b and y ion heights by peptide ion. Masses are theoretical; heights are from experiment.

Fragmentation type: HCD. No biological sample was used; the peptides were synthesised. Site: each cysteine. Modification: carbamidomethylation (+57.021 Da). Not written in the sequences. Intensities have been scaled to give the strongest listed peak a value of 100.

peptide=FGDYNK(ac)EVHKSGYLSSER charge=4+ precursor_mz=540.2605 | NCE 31
'175.119': 17 y1+
'205.097': 22 b2+
'296.158': 2 y5++
'304.162': 3 y2+
'320.124': 16 b3+
'391.194': 27 y3+
'478.226': 100 y4+
'513.764': 16 y9++
'559.285': 17 y14+++
'582.294': 29 y10++
'591.310': 31 y5+
'613.639': 31 y15+++
'631.828': 20 y11++
'651.982': 29 y16+++
'670.989': 58 y17+++
'696.349': 27 y12++
'702.831': 3 b12++
'754.373': 13 y6+
'781.402': 43 y13++
'784.362': 4 b13++
'811.394': 17 y7+
'838.424': 55 y14++
'898.427': 37 y8+
'919.955': 12 y15++
'1026.521': 9 y9+

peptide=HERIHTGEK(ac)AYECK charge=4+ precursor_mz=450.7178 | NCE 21
'147.113': 4 y1+
'300.128': 24 y4++
'307.143': 17 y2+
'335.647': 6 y5++
'377.528': 96 b9+++
'401.207': 24 b10+++
'416.215': 4 b7++
'420.700': 5 y6++
'436.186': 31 y3+
'480.736': 25 b8++
'565.789': 93 b9++
'599.249': 100 y4+
'601.307': 66 b10++
'670.286': 47 y5+
'673.353': 2 b5+
'682.839': 3 b11++
'747.360': 2 b12++

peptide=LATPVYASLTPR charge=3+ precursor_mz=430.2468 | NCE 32
'175.119': 100 y1+
'185.128': 91 b2+
'272.172': 67 y2+
'286.176': 49 b3+
'373.219': 44 y3+
'482.297': 28 b5+
'486.303': 37 y4+
'573.336': 88 y5+
'644.373': 51 y6+
'645.361': 26 b6+
'807.436': 37 y7+

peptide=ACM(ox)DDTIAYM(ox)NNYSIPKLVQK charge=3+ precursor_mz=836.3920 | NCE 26
'147.113': 9 y1+
'232.075': 56 b2+
'275.171': 17 y2+
'356.739': 10 y6++
'374.240': 13 y3+
'379.110': 11 b3+
'456.797': 3 y8++
'487.324': 11 y4+
'494.137': 12 b4+
'538.329': 3 y9++
'609.164': 14 b5+
'615.419': 4 y5+
'652.372': 7 y11++
'710.212': 12 b6+
'712.472': 100 y6+
'725.890': 18 y12++
'807.421': 29 y13++
'823.296': 13 b7+
'825.556': 14 y7+
'842.940': 62 y14++
'894.333': 10 b8+
'899.482': 29 y15++
'912.588': 33 y8+
'950.006': 16 y16++
'1007.519': 19 y17++
'1057.396': 6 b9+
'1065.033': 24 y18++
'1075.651': 17 y9+
'1138.551': 42 y19++
'1189.694': 7 y10+
'1204.432': 2 b10+
'1303.737': 13 y11+
'1450.772': 6 y12+
'1613.836': 4 y13+
'1684.873': 4 y14+